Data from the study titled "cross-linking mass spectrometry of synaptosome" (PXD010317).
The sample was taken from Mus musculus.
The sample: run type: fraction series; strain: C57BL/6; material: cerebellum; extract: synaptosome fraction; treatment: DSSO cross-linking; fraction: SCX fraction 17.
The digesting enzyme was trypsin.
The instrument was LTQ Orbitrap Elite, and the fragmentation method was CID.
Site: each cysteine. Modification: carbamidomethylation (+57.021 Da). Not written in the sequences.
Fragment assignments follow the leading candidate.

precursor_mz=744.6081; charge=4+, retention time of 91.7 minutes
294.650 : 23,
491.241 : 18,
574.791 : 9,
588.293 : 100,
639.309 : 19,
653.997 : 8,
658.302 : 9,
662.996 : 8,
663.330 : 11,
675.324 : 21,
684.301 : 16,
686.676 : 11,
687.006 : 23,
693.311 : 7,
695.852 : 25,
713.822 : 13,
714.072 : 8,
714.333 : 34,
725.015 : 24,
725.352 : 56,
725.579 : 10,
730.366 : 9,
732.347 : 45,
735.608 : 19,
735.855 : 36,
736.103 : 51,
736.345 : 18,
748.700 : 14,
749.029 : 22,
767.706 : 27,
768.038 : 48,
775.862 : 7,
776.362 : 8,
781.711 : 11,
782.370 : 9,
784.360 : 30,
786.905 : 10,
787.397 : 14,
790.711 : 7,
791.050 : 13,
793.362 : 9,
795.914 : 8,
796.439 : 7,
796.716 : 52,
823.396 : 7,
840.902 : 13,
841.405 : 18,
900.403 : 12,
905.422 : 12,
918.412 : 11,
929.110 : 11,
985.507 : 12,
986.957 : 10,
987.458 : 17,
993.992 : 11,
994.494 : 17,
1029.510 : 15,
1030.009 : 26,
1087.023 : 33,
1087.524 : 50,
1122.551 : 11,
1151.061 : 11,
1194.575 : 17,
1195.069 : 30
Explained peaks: y4 491.241 | y5 588.293 | y5++ 294.650 | y6 675.324 | y7 732.347 | y9 918.412 | y13++ 693.311 | y15++ 793.362 | b10 985.507 | b11++ 574.791 | b12++ 639.309 | b13++ 695.852 | b15++ 795.914 | b18++ 993.992 | b18+++ 662.996 | b19++ 1029.510 | b19+++ 686.676 | b20++ 1087.023 | b20+++ 725.015 | b21++ 1122.551 | b21+++ 748.700 | b22++ 1151.061 | b22+++ 767.706 | b23++ 1194.575 | b23+++ 796.716 | y6-NH3 658.302 | y7-H2O 714.333 | y9-H2O 900.403 | y13-H2O++ 684.301 | y15-H2O++ 784.360 | y16-H2O++ 840.902 | y16-NH3++ 841.405 | y17-H2O++ 905.422 | y18-H2O++ 986.957 | y18-NH3++ 987.458 | b14-H2O++ 730.366 | b15-H2O++ 786.905 | b15-NH3++ 787.397 | b18+++ isotope 663.330 | b19+++ isotope 687.006 | b20+++ isotope 725.352 | b21+++ isotope 749.029 | b22+++ isotope 768.038 | b18++ isotope 994.494 | b19++ isotope 1030.009 | b20++ isotope 1087.524 | b23++ isotope 1195.069
Rank 1: ATEGNRVTGVYELSLCHVADAGSPGMQR
Probability correct: 0.90
Chemical formula: C123H199N39O43S2 | Monoisotopic mass: 2974.4025 Da | Error: +0.3 ppm | Protein's organism: Mus musculus